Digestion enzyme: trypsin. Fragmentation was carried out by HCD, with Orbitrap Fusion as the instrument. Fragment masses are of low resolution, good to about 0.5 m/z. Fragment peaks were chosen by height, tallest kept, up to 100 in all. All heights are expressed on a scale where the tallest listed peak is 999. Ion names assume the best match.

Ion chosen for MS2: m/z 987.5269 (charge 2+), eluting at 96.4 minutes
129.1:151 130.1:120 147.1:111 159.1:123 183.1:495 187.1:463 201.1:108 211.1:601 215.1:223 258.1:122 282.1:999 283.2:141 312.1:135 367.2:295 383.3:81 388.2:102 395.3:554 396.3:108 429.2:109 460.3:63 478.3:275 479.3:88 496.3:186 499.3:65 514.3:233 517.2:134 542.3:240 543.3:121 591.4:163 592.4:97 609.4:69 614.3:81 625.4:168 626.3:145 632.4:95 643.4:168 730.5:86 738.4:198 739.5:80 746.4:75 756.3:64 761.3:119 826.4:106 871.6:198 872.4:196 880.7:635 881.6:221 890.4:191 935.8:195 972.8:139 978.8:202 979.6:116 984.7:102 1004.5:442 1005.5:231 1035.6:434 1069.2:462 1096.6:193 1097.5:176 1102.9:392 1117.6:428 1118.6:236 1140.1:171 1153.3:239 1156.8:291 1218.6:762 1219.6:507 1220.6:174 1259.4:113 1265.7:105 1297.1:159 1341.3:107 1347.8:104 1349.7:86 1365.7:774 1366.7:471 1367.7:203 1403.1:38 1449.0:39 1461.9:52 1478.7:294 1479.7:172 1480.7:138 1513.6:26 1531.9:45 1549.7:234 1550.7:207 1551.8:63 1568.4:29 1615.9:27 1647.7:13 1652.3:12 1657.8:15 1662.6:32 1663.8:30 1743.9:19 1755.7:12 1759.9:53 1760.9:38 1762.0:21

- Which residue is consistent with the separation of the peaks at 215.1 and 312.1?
  Spacing 97.0 -> proline (P), residue mass 97.1.

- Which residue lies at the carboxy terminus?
  Lysine, written K.

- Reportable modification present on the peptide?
  Nope.

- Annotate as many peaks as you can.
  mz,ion
147.1,y1+
388.2,y3+
517.2,y4+
632.4,y5+
761.3,y6+
890.4,y7+
1004.5,y8+
1117.6,y9+
1218.6,y10+
1365.7,y11+
1478.7,y12+
1549.7,y13+
1662.6,y14+
1759.9,y15+
880.7,y15++
215.1,b2+
312.1,b3+
496.3,b5+
609.4,b6+
756.3,b7+
129.1,y1-H2O+
258.1,y2-NH3+
499.3,y4-H2O+
614.3,y5-H2O+
1461.9,y12-NH3+
1531.9,y13-H2O+
478.3,b5-H2O+
591.4,b6-H2O+
738.4,b7-H2O+
187.1,a2+
978.8,prec-H2O++
479.3,b5-H2O+ 13C
739.5,b7-H2O+ 13C
1005.5,y8+ 13C
1118.6,y9+ 13C
1219.6,y10+ 13C
1366.7,y11+ 13C
1479.7,y12+ 13C
1550.7,y13+ 13C
1663.8,y14+ 13C
1760.9,y15+ 13C

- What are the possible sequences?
  #1 TIPLALFTINEEDELQK [0.99]

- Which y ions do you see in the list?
  y1, y3, y4, y5, y6, y7, y8, y9, y10, y11, y12, y13, y14 and y15.

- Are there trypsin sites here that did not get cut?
  The peptide contains none.